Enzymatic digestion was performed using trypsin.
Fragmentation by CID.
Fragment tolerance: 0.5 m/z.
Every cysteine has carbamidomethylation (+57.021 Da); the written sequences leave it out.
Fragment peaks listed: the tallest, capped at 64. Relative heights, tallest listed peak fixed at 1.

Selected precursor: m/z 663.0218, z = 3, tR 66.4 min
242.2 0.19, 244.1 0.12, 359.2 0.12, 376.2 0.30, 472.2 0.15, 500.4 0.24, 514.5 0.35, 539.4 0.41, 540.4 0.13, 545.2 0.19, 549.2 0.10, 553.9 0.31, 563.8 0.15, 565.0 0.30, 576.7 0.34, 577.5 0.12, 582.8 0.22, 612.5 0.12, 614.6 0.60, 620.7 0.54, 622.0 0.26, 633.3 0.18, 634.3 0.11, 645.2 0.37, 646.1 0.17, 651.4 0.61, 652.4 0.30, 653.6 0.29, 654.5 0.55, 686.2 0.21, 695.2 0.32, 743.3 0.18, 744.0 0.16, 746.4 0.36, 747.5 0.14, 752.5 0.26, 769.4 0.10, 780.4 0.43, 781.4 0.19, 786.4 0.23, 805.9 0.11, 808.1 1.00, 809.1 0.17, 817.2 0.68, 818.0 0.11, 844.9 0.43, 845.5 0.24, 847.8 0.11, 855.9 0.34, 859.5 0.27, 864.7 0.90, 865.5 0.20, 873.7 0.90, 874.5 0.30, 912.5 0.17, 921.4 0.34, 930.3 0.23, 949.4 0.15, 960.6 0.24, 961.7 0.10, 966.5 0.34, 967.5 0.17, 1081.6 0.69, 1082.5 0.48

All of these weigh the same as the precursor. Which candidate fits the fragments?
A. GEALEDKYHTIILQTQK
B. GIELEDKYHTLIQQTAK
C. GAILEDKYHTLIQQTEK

Candidate C. The matched b and y ions number 10 for A, 2 for B and 15 for C.

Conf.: secure
Annotation: 242.2 (b3); 359.2 (y3-H2O); 514.5 (b9++); 545.2 (y13+++); 549.2 (y9++); 565.0 (b10++); 582.8 (y14+++); 612.5 (b11-H2O++); 633.3 (y5); 695.2 (y11++); 746.4 (y6); 747.5 (y6 M+1); 752.5 (y12++); 805.9 (b14++); 817.2 (y13++); 859.5 (y7); 873.7 (y14++); 921.4 (b16++); 930.3 (y15++); 960.6 (y8); 961.7 (y8 M+1)